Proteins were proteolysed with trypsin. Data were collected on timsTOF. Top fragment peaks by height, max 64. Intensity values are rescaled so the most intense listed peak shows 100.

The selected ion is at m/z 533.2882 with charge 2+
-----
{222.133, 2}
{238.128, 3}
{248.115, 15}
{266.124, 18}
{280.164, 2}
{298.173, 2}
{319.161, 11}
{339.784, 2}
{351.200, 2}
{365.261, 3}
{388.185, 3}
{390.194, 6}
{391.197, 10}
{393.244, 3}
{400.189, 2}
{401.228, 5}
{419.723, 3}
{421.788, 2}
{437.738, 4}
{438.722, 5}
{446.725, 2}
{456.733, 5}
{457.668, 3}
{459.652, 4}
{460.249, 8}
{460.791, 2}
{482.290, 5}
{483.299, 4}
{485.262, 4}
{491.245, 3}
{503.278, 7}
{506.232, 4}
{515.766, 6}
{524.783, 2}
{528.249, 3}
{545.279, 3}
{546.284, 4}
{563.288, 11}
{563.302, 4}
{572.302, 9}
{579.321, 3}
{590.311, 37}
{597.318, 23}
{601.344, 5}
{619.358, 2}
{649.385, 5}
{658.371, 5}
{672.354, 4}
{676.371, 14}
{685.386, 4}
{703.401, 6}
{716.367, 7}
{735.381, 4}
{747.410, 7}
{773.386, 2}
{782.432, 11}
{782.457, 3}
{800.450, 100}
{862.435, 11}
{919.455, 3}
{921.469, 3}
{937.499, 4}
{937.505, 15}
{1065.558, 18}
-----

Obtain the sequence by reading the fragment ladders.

The precursor is at m/z 533.2882, its charge is 2+, and its neutral mass is 1064.562 Da.

y series, reading in from the C-terminus, initial value water plus a proton (19.018):
y 319.161: +300.143 = an unread stretch
y 390.194: +71.033 = A
y 503.278: +113.084 = L/I
y 590.311: +87.033 = S
y 703.401: +113.090 = L/I
y 800.450: +97.049 = P
y 937.505: +137.055 = H
Difference between MH+ and the last y ion: 128.06 = possibly Q, or A + G (order not shown)

Take a proton (1.007) as the start and read the b series from the N-terminus:
b 266.124: +265.117 = possibly H + Q (order not shown)
b 563.288: +297.164 = an unread stretch
b 676.371: +113.083 = L/I
b 747.410: +71.039 = A
b 862.435: +115.025 = D
b 919.455: +57.020 = G
From the last b ion up to MH+ less water: 128.10 = K

Partial sequence: [128.06]HPLSLADGK. Any L could be I.

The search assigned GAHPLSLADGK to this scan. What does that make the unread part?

Gap 128.06 -> GA (128.059)
Calculated mass 1064.561 Da; observed 1064.562 Da.

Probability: 99%
Fragment ions: [(238.13, "a_3"), (248.12, "b_3-H2O"), (266.12, "b_3"), (280.16, "internal PLS-H2O"), (298.17, "internal PLS"), (319.16, "y_3"), (390.19, "y_4"), (460.25, "y_9-H2O^2"), (485.26, "y_5-H2O"), (503.28, "y_5"), (524.78, "prec-NH3^2"), (545.28, "b_6-H2O"), (563.29, "b_6"), (572.30, "y_6-H2O"), (590.31, "y_6"), (597.32, "internal PLSLAD"), (658.37, "b_7-H2O"), (676.37, "b_7"), (685.39, "y_7-H2O"), (703.40, "y_7"), (747.41, "b_8"), (782.43, "y_8-H2O"), (800.45, "y_8"), (862.44, "b_9"), (919.46, "b_10"), (937.51, "y_9"), (1065.56, "prec")]